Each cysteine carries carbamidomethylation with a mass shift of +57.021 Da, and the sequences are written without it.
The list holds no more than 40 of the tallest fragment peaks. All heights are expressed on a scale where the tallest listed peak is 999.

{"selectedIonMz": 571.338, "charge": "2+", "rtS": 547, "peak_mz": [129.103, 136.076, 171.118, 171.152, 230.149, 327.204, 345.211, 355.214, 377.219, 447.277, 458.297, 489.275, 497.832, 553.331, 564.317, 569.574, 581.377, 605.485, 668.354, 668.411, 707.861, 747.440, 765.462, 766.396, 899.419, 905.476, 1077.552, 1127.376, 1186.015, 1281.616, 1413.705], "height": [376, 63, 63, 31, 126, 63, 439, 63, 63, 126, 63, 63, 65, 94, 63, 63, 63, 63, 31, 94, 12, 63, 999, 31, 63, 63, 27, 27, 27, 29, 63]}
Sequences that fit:
1. FTKPSLIHAK | 99%
Molecular formula: C54H88N14O13
Monoisotopic mass: 1140.6655 Da
Explained intensity: 57%
Backbone bonds with an ion: 5 of 9
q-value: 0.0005
Assigned peaks: 129.10 is y1-18 | 230.15 is internal TK | 327.20 is internal TKP | 355.21 is y3 | 377.22 is b3 | 447.28 is y8^2+ | 581.38 is y5 | 668.41 is y6 | 765.46 is y7

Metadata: The sample: organism: Schwanniomyces etchellsii; strain: CECT 11406; material: yeast cells. Digestion protease: trypsin. Instrument: TripleTOF 6600+.